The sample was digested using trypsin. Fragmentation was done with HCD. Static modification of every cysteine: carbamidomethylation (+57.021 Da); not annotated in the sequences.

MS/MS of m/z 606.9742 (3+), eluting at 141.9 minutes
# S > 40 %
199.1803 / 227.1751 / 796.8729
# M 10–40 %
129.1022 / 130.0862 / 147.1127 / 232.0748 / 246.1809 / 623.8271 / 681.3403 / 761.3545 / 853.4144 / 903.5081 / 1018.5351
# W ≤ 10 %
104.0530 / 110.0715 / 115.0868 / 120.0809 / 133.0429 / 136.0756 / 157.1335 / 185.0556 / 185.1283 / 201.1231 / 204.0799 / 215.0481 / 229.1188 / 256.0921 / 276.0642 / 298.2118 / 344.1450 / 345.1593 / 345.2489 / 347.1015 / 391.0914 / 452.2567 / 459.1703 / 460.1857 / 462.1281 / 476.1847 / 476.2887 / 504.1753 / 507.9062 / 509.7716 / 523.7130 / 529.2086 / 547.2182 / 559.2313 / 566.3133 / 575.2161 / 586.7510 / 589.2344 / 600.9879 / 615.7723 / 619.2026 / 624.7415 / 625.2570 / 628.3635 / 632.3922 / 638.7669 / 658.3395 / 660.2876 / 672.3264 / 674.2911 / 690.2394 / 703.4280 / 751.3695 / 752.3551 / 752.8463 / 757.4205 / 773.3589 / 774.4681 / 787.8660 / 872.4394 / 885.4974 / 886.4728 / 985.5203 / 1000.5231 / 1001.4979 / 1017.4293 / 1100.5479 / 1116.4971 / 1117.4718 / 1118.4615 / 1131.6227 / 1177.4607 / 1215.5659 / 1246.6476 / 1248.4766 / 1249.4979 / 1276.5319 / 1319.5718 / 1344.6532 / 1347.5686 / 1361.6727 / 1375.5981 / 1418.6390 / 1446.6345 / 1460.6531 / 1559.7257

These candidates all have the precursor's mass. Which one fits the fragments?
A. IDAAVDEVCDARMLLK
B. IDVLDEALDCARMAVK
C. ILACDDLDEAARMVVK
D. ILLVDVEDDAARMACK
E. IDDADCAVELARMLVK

The answer is ILACDDLDEAARMVVK, option C. The counts of b and y ions that match are 5 for A, 5 for B, 23 for C, 4 for D and 7 for E.

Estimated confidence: 99%
Annotated peaks:
104.0530: imm M
129.1022: y1-18
130.0862: y1-17
133.0429: imm C(cam)
147.1127: y1
157.1335: internal LA-28
185.1283: internal LA
199.1803: a2
201.1231: internal DL-28
204.0799: internal AC-28
227.1751: b2
229.1188: internal DL
232.0748: internal AC
246.1809: y2
276.0642: internal CD
298.2118: b3
344.1450: internal DDL
345.1593: internal LAC
345.2489: y3
347.1015: internal ACD
391.0914: internal CDD
452.2567: y8^2
459.1703: internal DDLD
460.1857: internal LACD
462.1281: internal ACDD
476.2887: y4
504.1753: internal CDDL
507.9062: y13^3
509.7716: y9^2
566.3133: y10^2
623.8271: y11^2
632.3922: y5
681.3403: y12^2
703.4280: y6
752.3551: y13-18^2
752.8463: y13-17^2
761.3545: y13^2
774.4681: y7
787.8660: y14-18^2
796.8729: y14^2
853.4144: y15^2
885.4974: y8-18
903.5081: y8
1000.5231: y9-18
1018.5351: y9
1116.4971: b10
1131.6227: y10
1246.6476: y11
1344.6532: y12-17
1361.6727: y12